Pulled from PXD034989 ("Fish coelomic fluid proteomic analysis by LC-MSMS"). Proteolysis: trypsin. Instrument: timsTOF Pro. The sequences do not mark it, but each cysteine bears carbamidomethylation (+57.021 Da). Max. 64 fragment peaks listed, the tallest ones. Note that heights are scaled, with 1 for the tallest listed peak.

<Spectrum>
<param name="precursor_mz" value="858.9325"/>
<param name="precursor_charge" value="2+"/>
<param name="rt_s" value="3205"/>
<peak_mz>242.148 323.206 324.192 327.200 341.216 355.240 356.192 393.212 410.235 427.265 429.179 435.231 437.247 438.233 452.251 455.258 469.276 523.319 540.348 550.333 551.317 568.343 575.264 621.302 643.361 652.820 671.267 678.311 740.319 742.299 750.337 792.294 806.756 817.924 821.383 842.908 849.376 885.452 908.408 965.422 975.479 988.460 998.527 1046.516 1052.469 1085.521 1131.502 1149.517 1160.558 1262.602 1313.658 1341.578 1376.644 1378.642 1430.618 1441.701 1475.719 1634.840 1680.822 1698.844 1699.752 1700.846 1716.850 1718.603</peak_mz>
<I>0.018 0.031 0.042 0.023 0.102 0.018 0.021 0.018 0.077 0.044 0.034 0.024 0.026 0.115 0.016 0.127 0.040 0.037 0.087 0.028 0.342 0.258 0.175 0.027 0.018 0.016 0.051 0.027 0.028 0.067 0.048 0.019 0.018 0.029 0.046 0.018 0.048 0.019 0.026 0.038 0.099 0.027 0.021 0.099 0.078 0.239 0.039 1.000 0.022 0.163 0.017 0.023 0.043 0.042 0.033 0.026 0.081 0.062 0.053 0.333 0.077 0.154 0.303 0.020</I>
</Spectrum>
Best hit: QLVNLPSGSAEGEIM(+15.99)R
Match confidence: 99%
Modifications: oxidation on M15
Calculated mass: 1715.8512 Da
Mass error: -0.5 ppm
Bond coverage: 11 of 15
Precursor neutral mass: 1715.850 Da
Residues whose order the peaks leave open: Q1-L2, G12-E13, I14-R16
Matched peaks: 435.231 is y3; 621.302 is y5; 750.337 is y6; 821.383 is y7; 908.408 is y8; 965.422 is y9; 1052.469 is y10; 1149.517 is y11; 575.264 is y11++; 1262.602 is y12; 1376.644 is y13; 1475.719 is y14; 242.148 is b2; 341.216 is b3; 455.258 is b4; 568.343 is b5; 988.460 is y10-CH4SO; 1085.521 is y11-CH4SO; 1131.502 is y11-H2O; 323.206 is b3-H2O; 324.192 is b3-NH3; 437.247 is b4-H2O; 438.233 is b4-NH3; 550.333 is b5-H2O; 551.317 is b5-NH3; 427.265 is a4; 540.348 is a5; 1716.850 is precursor; 327.200 is internal-LVN